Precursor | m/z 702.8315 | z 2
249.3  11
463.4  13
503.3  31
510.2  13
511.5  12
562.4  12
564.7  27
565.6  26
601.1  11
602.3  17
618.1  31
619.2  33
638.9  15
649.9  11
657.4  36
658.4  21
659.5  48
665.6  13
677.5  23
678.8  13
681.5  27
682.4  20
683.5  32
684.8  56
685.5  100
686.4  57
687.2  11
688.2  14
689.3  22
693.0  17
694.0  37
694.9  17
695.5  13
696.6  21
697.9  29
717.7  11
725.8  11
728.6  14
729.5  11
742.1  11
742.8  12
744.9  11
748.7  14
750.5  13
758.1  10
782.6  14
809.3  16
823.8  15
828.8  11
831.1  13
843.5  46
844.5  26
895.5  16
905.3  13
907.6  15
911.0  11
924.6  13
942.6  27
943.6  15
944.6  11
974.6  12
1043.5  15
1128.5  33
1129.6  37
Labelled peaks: 249.3 a2, 463.4 b3, 562.4 b4, 657.4 y4, 659.5 b5-H2O, 677.5 b5, 694.0 precursor-H2O++, 728.6 y5, 843.5 y6, 844.5 y6 M+1, 895.5 b7, 942.6 y7, 943.6 y7 M+1, 1128.5 y8
Peptide call: LYWVDAFYD[+57.0215]R
Posterior probability: 0.70
Observed mass: 1403.648 Da

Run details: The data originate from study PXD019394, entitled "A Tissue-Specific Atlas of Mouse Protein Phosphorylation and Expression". This sample is of Mus musculus origin. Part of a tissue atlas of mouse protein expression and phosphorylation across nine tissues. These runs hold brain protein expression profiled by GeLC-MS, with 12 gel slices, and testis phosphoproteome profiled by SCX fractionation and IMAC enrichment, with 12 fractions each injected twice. Recorded for this sample: run type: fraction series; material: brain; extract: whole proteome, in-gel tryptic digest; fraction: 1. Protease for the digest: trypsin. Mass spectrometer LTQ Orbitrap, fragmentation CID. The fragment scans are low resolution (about ±0.5 m/z).